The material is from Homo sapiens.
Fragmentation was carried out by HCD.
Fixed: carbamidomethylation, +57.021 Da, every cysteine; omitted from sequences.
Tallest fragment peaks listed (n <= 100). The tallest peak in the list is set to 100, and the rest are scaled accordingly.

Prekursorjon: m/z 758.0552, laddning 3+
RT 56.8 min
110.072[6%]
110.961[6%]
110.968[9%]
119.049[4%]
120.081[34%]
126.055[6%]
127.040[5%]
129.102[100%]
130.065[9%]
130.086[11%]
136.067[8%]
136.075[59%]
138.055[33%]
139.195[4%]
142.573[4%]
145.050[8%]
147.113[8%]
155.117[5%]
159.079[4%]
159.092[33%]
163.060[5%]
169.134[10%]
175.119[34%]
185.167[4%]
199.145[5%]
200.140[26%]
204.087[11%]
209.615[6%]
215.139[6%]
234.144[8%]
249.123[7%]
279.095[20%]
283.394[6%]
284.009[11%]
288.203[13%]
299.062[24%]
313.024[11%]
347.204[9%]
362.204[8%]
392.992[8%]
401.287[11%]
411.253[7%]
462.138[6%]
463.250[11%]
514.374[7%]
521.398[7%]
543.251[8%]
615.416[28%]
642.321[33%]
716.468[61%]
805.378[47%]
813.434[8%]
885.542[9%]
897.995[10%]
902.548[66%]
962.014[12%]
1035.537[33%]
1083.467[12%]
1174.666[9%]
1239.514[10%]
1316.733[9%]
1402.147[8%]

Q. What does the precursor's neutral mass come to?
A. The calculation (m/z − 1.00728) × 3 returns 2271.144 Da.

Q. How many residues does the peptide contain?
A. Residue count: 18.

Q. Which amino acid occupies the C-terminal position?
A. R = arginine.

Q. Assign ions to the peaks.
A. 175.12 (y1 +R) | 288.20 (y2 +I) | 401.29 (y3 +L) | 514.37 (y4 +L) | 615.42 (y5 +T) | 716.47 (y6 +T) | 902.55 (y7 +W) | 543.25 (b4) | 642.32 (b5 +V) | 805.38 (b6 +Y) | 1083.47 (b8 +YD) | 1239.51 (b10-H2O) | 215.14 (TL internal) | 136.08 (imm. Y) | 159.09 (imm. W)

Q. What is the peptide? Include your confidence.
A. RQEEVYYDSSLWTTLLIR [99%]

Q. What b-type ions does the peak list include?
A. b4, b5, b6 and b8.

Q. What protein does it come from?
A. 11-beta-hydroxysteroid dehydrogenase 1 (HSD11B1, P28845), residues 252 to 269.

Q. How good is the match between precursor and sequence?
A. A theoretical m/z of 758.0585 puts the error at -4.3 ppm.